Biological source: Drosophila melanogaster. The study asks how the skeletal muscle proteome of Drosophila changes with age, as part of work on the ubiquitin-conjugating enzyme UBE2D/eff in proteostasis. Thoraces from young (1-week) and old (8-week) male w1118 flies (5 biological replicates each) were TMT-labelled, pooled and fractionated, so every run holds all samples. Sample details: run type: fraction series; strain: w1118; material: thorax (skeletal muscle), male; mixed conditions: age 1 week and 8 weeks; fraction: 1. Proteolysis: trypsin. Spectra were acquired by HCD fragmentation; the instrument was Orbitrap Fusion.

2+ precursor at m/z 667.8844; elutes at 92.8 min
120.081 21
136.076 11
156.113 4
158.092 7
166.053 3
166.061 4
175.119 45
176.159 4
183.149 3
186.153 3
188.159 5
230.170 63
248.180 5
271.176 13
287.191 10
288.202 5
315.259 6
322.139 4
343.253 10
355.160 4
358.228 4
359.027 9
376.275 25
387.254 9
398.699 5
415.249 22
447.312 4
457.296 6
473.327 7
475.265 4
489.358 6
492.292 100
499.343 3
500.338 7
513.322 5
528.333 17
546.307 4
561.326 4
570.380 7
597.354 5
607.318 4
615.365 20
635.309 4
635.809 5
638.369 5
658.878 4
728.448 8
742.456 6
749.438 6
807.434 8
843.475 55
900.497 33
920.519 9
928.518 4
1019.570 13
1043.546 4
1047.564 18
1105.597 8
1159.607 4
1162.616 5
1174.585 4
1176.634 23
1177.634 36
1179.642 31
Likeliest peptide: (+229.16)-GQLSLDGFLR
Confidence: 99%
Also possible: n/a
Modifications: a TMT 6/10/11-plex tag on the N-terminus
Molecular formula: C57[13C]4H100N15[15N]O17
Calculated mass: 1333.7557 Da
Explained intensity: 63%
Bond coverage: 9 of 9
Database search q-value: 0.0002
Protein: 1-phosphatidylinositol 4,5-bisphosphate phosphodiesterase classes I and II (Plc21C, P25455)
Measured neutral mass: 1333.754 Da
Order not shown by the fragments: none
Peak annotations:
120.081  imm. F
158.092  y1-NH3+
175.119  y1+
230.170  tag ion
271.176  y2-NH3+
287.191  b1+
288.202  y2+
387.254  a2+
415.249  b2+
475.265  y4-NH3+
492.292  y4+
500.338  a3+
528.333  b3+
597.354  b4-H2O+
607.318  y5+
615.365  b4+
658.878  precursor-H2O++
728.448  b5+
807.434  y7+
843.475  b6+
900.497  b7+
920.519  y8+
1019.570  a8+
1047.564  b8+